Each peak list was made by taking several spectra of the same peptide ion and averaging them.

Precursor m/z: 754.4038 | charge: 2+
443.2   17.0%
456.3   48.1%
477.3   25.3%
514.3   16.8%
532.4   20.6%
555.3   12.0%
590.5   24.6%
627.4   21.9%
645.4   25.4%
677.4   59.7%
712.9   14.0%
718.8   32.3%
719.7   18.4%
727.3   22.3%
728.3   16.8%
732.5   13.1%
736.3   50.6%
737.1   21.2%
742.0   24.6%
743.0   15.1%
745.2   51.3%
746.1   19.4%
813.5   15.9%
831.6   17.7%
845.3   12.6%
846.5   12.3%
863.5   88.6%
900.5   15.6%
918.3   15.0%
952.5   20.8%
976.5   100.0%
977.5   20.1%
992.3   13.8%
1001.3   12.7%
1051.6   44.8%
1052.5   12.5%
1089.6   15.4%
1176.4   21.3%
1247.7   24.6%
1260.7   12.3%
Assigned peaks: 976.5 is y9; 863.5 is y8; 677.4 is y6; 745.2 is p-H2O++; 645.4 is b6; 477.3 is y4; 590.5 is y5; 1247.7 is y12; 627.4 is b6-H2O; 532.4 is b5; 977.5 is y9 iso1; 831.6 is b8; 514.3 is b5-H2O; 813.5 is b8-H2O; 900.5 is b9-H2O; 1089.6 is y10; 732.5 is a7; 1260.7 is b12
Candidate sequences: {"FLASLIDASLNDTK": 0.99}
Formula: C67H110N16O23 | Monoisotopic mass: 1506.7930 Da | Source protein: G-patch domain-containing protein C1486.03 (SPAC1486.03c, Q9UTK6) | Taxon: Schizosaccharomyces pombe

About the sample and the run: Species sampled: Schizosaccharomyces pombe. Fragmentation: CID. Fragment masses are of low resolution, good to about 0.5 m/z.